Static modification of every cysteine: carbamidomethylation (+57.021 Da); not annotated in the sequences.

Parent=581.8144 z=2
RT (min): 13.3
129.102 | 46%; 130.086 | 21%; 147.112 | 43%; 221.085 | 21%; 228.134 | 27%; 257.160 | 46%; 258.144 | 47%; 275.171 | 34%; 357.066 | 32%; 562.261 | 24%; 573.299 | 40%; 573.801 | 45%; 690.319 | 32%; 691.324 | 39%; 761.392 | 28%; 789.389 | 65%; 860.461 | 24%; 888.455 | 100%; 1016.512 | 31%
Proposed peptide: RFEEQVVQK
Chance of being right: 0.99
Calculated mass: 1161.6142 Da | Precursor mass error: +0.0 ppm | Intensity explained: 88% | Bonds covered: 5 of 8 | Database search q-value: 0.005 | Residues whose order the peaks leave open: R1-E4
Assignments: 129.102 -> y1-H2O, 130.086 -> y1-NH3, 147.112 -> y1, 228.134 -> QV internal, 257.160 -> y2-H2O, 258.144 -> y2-NH3, 275.171 -> y2, 562.261 -> b4, 573.299 -> p-NH3++, 573.801 -> p-NH3++ iso1, 690.319 -> b5, 761.392 -> a6, 789.389 -> b6, 860.461 -> a7, 888.455 -> b7, 1016.512 -> b8

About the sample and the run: The protein sample was treated with trypsin for digestion. Instrument = Orbitrap Astral.